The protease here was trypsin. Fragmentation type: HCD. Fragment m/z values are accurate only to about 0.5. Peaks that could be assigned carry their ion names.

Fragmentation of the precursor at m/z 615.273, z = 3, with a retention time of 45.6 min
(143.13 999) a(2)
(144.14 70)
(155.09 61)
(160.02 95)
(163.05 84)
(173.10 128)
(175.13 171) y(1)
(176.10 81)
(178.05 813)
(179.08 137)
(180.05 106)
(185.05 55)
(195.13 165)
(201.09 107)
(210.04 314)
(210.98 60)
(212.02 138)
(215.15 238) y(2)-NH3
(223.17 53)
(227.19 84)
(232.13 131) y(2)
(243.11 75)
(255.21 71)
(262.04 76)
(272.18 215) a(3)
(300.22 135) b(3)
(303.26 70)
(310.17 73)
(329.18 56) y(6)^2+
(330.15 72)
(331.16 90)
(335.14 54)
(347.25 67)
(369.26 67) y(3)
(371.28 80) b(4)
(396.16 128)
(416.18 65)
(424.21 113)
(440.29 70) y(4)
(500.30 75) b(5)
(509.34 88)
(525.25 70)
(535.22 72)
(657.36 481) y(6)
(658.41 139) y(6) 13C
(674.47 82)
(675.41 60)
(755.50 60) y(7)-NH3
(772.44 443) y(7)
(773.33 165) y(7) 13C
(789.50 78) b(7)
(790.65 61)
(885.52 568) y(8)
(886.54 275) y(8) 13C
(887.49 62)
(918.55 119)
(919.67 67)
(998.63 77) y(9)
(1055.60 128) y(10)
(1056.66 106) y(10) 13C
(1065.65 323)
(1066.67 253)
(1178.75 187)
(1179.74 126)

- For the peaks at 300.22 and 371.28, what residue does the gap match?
  For a gap of 71.06, the match is alanine (A), with residue mass 71.04.

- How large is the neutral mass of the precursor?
  1842.797 Da, calculated as (m/z − 1.00728) × 3.

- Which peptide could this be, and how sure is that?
    GLEAEEC(+57.02)GILDGC(+57.02)AHGR (0.99)